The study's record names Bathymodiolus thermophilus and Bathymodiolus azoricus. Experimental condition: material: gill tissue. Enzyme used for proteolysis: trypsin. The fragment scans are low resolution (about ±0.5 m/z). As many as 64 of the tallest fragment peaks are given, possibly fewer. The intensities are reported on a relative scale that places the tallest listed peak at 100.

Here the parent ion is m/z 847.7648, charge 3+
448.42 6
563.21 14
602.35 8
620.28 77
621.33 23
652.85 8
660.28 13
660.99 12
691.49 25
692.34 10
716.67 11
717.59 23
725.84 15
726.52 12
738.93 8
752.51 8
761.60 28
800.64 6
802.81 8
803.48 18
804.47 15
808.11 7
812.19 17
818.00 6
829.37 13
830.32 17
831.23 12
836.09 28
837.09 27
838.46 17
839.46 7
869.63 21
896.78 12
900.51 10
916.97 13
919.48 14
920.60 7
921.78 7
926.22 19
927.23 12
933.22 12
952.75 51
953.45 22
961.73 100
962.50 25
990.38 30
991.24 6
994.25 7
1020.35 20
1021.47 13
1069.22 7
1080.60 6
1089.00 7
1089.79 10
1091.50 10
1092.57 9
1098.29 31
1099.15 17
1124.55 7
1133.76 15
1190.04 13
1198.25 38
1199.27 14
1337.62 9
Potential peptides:
* QAQTQAGTHTVTIIATDIAGN[Deamidated]TAEK (90%)
Mods: deamidation on N21 | Formula: C106H177N31O41 | Monoisotopic mass: 2540.2718 Da | Mass error: +0.3 ppm | Bonds covered: 12 of 24 | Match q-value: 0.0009 | Order taken from the database: Q1-Q3, T4-I13, D17-I18
Explained peaks: y4+ at 448.42; y5+ at 563.21; y6+ at 620.28; y7+ at 691.49; y9+ at 919.48; y10+ at 1020.35; y11+ at 1091.50; y22+++ at 738.93; b13+ at 1337.62; b14++ at 725.84; b15++ at 761.60; b16++ at 812.19; b18++ at 926.22; b19++ at 961.73; b20++ at 990.38; b22++ at 1098.29; b23++ at 1133.76; b24++ at 1198.25; y6-H2O+ at 602.35; b15-H2O++ at 752.51; b18-H2O++ at 916.97; b19-H2O++ at 952.75; b22-H2O++ at 1089.00; b23-H2O++ at 1124.55; b17++ or y17-H2O++ at 869.63; y6+ iso1 at 621.33; y7+ iso1 at 692.34; y9+ iso1 at 920.60; y10+ iso1 at 1021.47